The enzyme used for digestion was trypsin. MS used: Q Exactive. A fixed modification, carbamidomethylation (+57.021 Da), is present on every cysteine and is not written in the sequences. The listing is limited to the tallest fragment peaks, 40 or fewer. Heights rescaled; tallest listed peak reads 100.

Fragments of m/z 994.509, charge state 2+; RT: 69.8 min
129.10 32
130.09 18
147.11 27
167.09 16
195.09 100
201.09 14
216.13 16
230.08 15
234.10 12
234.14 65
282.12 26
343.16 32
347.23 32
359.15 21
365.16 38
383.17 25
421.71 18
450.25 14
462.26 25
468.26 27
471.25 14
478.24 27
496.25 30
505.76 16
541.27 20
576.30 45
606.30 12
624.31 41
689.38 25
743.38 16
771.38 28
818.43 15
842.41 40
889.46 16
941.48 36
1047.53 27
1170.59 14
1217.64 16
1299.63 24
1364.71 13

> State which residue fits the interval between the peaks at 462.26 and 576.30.
The spacing of 114.04 matches asparagine (N), whose residue mass is 114.04.

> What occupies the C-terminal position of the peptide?
Lysine, written K.

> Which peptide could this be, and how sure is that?
HGSTIQFAVSAAEINDLSK - 0.99

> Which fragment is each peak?
147.11: y1 +K
234.14: y2 +S
347.23: y3 +L
462.26: y4 +D
576.30: y5 +N
689.38: y6 +I
818.43: y7 +E
889.46: y8 +A
1047.53: y10 +SA
1217.64: y12 +AV
1364.71: y13 +F
195.09: b2 +HG
282.12: b3 +S
383.17: b4 +T
496.25: b5 +I
624.31: b6 +Q
771.38: b7 +F
842.41: b8 +A
941.48: b9 +V
471.25: b9²⁺
1170.59: b12 +SAA
1299.63: b13 +E
129.10: y1-H2O
130.09: y1-NH3
216.13: y2-H2O
365.16: b4-H2O
478.24: b5-H2O
606.30: b6-H2O
505.76: b10-H2O²⁺
541.27: b11-H2O²⁺
167.09: a2
468.26: a5
743.38: a7
201.09: int AE
230.08: int ND
343.16: int IND
359.15: int SAAE